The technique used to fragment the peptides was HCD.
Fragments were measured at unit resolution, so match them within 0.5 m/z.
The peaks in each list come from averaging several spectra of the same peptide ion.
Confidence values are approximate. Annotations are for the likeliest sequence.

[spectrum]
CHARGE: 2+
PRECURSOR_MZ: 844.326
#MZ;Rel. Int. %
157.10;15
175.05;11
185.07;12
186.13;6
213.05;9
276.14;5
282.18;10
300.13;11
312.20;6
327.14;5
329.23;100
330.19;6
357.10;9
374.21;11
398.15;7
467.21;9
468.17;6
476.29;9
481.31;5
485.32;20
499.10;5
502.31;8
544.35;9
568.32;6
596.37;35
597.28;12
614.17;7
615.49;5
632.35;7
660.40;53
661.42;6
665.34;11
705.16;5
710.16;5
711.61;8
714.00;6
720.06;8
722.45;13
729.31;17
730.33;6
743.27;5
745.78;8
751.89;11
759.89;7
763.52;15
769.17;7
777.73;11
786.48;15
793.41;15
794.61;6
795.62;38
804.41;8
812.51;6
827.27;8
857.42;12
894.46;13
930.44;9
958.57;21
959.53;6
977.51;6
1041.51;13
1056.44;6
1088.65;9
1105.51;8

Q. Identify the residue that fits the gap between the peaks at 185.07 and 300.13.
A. With a residue mass of 115.03, aspartate (D) matches the gap of 115.06.

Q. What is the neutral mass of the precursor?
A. The m/z less the proton mass (1.00728), all multiplied by 2, is 1686.637 Da.

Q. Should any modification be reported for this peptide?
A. Yes, modified as follows: oxidation on M6, phosphorylation on S9 and oxidation on M12.

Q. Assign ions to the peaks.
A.
| m/z | ion |
|---|---|
| 175.05 | y1 |
| 329.23 | y3 |
| 476.29 | y4 |
| 660.40 | y6 |
| 827.27 | y7 |
| 1056.44 | y9 |
| 185.07 | b2 |
| 300.13 | b3 |
| 357.10 | b4 |
| 485.32 | b5 |
| 632.35 | b6 |
| 312.20 | y3-NH3 |
| 729.31 | y7-H3PO4 |
| 857.42 | y8-H3PO4 |
| 958.57 | y9-H3PO4 |
| 1105.51 | y10-H3PO4 |
| 751.89 | y14-H3PO4²⁺ |
| 282.18 | b3-H2O |
| 467.21 | b5-H2O |
| 614.17 | b6-H2O |
| 930.44 | b9-H3PO4 |
| 157.10 | a2 or y1-H2O |
| 795.62 | parent-H3PO4²⁺ |
| 661.42 | y6 M+1 |
| 730.33 | y7-H3PO4 M+1 |
| 959.53 | y9-H3PO4 M+1 |

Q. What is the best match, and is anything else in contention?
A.
* SPDGQM[Oxidation]TQS[Phospho]PSM[Oxidation]PGR | 95%

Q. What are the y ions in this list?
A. y1, y3, y4, y6, y7 and y9.